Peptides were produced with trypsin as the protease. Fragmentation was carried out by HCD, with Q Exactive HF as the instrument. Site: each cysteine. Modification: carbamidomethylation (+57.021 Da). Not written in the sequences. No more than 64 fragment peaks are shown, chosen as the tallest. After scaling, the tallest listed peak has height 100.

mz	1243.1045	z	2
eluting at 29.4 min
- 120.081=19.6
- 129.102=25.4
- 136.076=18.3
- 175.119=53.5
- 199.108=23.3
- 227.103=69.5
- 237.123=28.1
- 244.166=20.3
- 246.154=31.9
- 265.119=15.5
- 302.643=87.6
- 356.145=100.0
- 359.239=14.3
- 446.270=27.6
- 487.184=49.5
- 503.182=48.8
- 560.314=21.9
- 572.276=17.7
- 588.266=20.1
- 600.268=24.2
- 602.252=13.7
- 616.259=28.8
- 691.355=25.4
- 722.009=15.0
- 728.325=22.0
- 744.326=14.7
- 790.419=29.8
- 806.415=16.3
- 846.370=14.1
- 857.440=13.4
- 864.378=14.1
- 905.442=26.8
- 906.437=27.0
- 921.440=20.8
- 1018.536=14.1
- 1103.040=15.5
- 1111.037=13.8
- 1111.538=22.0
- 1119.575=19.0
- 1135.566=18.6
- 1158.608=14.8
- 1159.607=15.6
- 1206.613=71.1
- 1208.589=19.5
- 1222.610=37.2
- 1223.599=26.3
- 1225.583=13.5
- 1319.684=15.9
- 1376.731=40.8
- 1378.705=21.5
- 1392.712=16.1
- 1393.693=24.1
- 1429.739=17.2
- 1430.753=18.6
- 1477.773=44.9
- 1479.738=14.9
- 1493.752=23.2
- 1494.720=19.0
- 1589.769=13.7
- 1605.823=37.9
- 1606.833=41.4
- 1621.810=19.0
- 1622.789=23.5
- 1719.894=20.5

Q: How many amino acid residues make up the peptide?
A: It contains 22 residues.

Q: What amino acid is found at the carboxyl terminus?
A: R = arginine.

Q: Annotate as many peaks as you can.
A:
175.12	y1
246.15	y2
359.24	y3
446.27	y4
560.31	y5
691.36	y6
790.42	y7
905.44	y8
1018.54	y9
1119.58	y10
1206.61	y11
1319.68	y12
1376.73	y13
1477.77	y14
1605.82	y15
1111.04	y20++
265.12	b2
602.25	b5-H2O
237.12	a2
356.15	internal-PEE
503.18	internal-PEEM(+15.99)
616.26	internal-PEEM(+15.99)I
744.33	internal-PEEM(+15.99)IQ
136.08	immonium Y
906.44	y8 isotope
1111.54	y20++ isotope
1606.83	y15 isotope

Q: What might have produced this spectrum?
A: {"TYPEEM(+15.99)IQTGISTIDVMNSIAR": "99%"}

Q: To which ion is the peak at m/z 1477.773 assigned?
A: The identity of the m/z 1477.773 peak is y14: the last 14 residues (TGISTIDVMNSIAR), charge 1+.

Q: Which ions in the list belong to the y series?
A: y1, y2, y3, y4, y5, y6, y7, y8, y9, y10, y11, y12, y13, y14, y15 and y20.

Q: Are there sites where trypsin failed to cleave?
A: No.